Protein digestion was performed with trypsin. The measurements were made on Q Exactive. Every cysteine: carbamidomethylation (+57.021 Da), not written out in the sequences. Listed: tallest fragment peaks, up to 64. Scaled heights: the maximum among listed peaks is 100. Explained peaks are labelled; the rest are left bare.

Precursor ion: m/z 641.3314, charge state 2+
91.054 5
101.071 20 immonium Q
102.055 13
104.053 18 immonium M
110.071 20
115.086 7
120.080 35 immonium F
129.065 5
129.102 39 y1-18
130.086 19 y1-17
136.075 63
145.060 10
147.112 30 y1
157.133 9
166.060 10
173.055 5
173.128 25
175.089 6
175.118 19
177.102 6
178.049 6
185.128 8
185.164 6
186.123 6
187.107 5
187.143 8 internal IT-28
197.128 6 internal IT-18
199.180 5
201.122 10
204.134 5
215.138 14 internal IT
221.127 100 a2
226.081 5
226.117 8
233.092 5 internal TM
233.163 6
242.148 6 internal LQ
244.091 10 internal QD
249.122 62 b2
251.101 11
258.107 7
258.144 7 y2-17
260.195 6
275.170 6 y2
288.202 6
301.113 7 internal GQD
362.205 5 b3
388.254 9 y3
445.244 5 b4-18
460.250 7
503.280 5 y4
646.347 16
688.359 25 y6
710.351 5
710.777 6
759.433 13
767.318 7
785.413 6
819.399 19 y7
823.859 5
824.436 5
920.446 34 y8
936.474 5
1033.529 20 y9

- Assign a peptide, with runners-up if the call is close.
  TFITMGQDLQK, 0.99

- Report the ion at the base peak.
  It is a2 at m/z 221.127: the first 2 residues (TF), charge 1+, minus CO.

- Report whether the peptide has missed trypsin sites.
  No, none.